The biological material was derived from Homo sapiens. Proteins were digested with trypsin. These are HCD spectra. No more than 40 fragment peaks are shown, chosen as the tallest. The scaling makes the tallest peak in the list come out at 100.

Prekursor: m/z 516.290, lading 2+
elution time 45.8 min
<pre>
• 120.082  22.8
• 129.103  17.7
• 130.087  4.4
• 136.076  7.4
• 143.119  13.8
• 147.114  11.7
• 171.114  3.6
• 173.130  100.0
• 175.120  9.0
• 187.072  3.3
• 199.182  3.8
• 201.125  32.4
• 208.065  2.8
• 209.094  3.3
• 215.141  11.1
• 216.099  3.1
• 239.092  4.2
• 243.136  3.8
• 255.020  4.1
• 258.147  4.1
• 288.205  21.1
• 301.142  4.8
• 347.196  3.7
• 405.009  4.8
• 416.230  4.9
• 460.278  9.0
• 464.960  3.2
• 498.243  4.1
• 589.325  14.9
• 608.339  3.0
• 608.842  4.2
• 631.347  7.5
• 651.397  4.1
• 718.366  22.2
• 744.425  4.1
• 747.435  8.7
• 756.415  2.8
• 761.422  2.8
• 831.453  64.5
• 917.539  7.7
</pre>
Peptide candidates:
- SILEQ[Deamidated]LAEK - 99%
Mods: deamidation on Q5
Formula: C45H78N10O17
Monoisotopic mass: 1030.5546 Da
Bond coverage: 7 of 8
Protein match: Multifunctional protein CAD (CAD, P27708)
Residues: 1379-1387
Protein's organism: Homo sapiens
Precursor neutral mass: 1030.565 Da
Order taken from the database: S1-I2
What each peak is: y1 +K 147.114; y3 +AE 347.196; y4 +L 460.278; y5 +Q[Deamidated] 589.325; y6 +E 718.366; y7 +L 831.453; y7^2 416.230; b2 +SI 201.125; b7 756.415; y1-H2O 129.103; y1-NH3 130.087; y2-H2O 258.147; a2 173.130; int LE-CO 215.141; int LE 243.136